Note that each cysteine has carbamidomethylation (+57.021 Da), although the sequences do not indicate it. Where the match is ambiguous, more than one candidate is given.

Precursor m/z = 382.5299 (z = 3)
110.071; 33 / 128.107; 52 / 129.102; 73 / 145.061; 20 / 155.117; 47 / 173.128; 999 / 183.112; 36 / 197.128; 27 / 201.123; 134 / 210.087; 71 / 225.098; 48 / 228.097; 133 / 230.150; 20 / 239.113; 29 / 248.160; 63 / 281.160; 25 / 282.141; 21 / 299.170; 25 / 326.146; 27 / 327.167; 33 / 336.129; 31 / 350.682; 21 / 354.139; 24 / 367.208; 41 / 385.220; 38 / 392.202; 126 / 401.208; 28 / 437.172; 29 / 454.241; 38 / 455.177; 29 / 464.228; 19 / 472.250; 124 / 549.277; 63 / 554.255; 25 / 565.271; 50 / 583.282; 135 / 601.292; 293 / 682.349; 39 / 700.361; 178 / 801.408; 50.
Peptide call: SLGSTVQ(+0.98)SHTK
Probability: 99%
Modifications: deamidation on Q7; Formula: C47H80N14O19; Precursor error: -4.0 ppm; Explained intensity: 82%; Bonds covered: 7 of 10; Protein: Guanylate-binding protein 1 (GBP1, P32455); Measured neutral mass: 1144.568 Da
Fragment ions:
110.071; 33 <H immonium> / 128.107; 52 <?> / 129.102; 73 <y1-H2O> / 145.061; 20 <int. GS> / 155.117; 47 <?> / 173.128; 999 <a2> / 183.112; 36 <b2-H2O> / 197.128; 27 <?> / 201.123; 134 <b2> / 210.087; 71 <?> / 225.098; 48 <int. SH> / 228.097; 133 <?> / 230.150; 20 <a3> / 239.113; 29 <int. HT> / 248.160; 63 <y2> / 281.160; 25 <?> / 282.141; 21 <?> / 299.170; 25 <?> / 326.146; 27 <int. SHT> / 327.167; 33 <b4-H2O> / 336.129; 31 <int. Q(+0.98)SH-H2O> / 350.682; 21 <y6++> / 354.139; 24 <int. Q(+0.98)SH> / 367.208; 41 <y3-H2O> / 385.220; 38 <y3> / 392.202; 126 <y7-H2O++> / 401.208; 28 <y7++> / 437.172; 29 <?> / 454.241; 38 <y4-H2O> / 455.177; 29 <?> / 464.228; 19 <y9-H2O++> / 472.250; 124 <y4> / 549.277; 63 <?> / 554.255; 25 <?> / 565.271; 50 <?> / 583.282; 135 <y5-H2O> / 601.292; 293 <y5> / 682.349; 39 <y6-H2O> / 700.361; 178 <y6> / 801.408; 50 <y7>.

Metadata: This one is from Homo sapiens. Fragmentation = HCD.